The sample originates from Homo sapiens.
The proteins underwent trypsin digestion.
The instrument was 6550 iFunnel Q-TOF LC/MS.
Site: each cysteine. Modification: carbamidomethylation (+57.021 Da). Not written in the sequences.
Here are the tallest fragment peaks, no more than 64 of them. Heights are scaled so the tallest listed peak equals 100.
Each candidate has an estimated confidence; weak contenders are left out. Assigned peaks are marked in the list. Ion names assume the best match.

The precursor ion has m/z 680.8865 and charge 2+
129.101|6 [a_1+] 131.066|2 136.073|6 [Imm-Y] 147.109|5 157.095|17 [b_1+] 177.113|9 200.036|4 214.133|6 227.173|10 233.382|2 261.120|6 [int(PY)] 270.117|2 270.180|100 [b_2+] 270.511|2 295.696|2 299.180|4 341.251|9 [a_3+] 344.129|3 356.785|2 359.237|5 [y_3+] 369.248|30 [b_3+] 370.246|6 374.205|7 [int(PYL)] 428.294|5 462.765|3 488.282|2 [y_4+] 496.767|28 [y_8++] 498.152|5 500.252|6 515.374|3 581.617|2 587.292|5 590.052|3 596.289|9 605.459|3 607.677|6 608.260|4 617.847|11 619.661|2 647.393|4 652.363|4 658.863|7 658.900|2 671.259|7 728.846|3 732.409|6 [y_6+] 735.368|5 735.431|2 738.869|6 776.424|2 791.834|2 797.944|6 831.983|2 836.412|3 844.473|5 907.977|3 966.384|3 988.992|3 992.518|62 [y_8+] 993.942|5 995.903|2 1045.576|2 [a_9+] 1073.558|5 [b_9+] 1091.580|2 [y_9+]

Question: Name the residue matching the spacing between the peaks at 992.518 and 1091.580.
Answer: The gap is 99.062, which matches valine (V), residue mass 99.068.

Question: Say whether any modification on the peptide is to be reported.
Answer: Yes: carbamylation on the N-terminus.

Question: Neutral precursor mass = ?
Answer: 1359.758 Da, from (m/z − 1.00728) × 2.

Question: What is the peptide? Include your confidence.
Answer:
#1 [Carbamyl]-LLVPYLMEAIR, probability 0.90

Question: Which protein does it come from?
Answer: Hydroxyacyl-coenzyme A dehydrogenase, mitochondrial (HADH, Q16836), residues 222 to 232.